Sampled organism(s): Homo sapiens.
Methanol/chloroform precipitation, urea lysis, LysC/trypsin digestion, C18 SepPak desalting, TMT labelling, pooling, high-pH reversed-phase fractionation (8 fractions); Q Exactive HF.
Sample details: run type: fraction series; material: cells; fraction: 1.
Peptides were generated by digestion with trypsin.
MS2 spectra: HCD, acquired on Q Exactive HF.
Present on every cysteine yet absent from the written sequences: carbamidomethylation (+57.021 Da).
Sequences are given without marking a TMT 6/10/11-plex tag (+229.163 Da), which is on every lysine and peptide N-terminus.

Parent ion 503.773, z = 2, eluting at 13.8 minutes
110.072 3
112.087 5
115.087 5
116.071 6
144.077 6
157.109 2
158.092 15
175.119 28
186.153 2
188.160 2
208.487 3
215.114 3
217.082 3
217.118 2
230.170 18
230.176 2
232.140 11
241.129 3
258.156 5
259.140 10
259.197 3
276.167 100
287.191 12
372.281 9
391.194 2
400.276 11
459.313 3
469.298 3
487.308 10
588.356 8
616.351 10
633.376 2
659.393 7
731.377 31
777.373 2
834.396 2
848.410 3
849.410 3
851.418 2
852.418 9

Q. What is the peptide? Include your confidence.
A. GLSEDTR
Reliability: secure, 99%
Runners-up: none in contention

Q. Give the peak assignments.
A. 175.119: y1, 276.167: y2, 391.194: y3, 287.191: b1, 400.276: b2, 487.308: b3, 616.351: b4, 731.377: b5, 157.109: y1-H2O, 158.092: y1-NH3, 258.156: y2-H2O, 259.140: y2-NH3, 469.298: b3-H2O, 259.197: a1, 372.281: a2, 459.313: a3, 588.356: a4, 217.082: internal SE, 112.087: Imm-R-NH3, 230.170: whole tag

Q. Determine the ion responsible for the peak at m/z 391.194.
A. That peak, m/z 391.194, is y3: the last 3 residues (DTR), charge 1+.

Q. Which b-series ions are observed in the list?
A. b1, b2, b3, b4 and b5.

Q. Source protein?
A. PHD finger protein 6 (PHF6, Q8IWS0), residues 174 to 180.